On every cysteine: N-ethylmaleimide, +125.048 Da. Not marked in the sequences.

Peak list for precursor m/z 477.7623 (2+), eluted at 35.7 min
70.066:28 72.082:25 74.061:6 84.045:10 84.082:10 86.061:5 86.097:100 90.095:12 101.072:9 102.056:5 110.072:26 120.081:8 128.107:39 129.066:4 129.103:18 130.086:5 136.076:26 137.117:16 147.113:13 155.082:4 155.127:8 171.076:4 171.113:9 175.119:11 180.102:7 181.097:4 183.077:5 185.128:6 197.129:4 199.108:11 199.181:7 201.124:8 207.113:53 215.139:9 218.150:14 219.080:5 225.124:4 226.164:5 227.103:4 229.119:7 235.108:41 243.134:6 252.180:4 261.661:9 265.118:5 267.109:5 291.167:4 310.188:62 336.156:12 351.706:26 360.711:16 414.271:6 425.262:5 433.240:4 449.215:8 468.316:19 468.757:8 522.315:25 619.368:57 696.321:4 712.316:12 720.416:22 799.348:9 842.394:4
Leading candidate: AYTPPHLR
Conf.: 95%
Mods: none
Chemical formula: C44H67N13O11
Mass error: +1.8 ppm
Cleavages seen: 5 of 7
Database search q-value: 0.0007
Organism: Drosophila melanogaster
Observed mass: 953.510 Da
Peaks accounted for: imm(P) (70.066); imm(T) (74.061); imm(L/I) (86.097); imm(H) (110.072); imm(Y) (136.076); int(TP-CO) (171.113); y1 (175.119); int(TP-H2O) (181.097); int(TP) (199.108); a2 (207.113); b2 (235.108); y4 2+ (261.661); int(YT) (265.118); y5 2+ (310.188); b3 (336.156); y6-H2O 2+ (351.706); y6 2+ (360.711); y3 (425.262); y7-H2O 2+ (433.240); p-H2O 2+ (468.757); y4 (522.315); y5 (619.368); y6 (720.416)

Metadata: Sample source (organism): Drosophila melanogaster. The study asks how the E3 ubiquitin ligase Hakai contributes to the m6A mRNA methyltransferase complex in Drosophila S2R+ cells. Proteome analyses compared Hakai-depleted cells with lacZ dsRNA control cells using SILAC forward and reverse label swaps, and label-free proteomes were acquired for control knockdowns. Experimental condition: strain: S2R+; material: cells; silac mix: Hakai knockdown (heavy) vs lacZ control knockdown (light), forward. Protease used: trypsin. Fragmentation: HCD; instrument: Q Exactive Plus.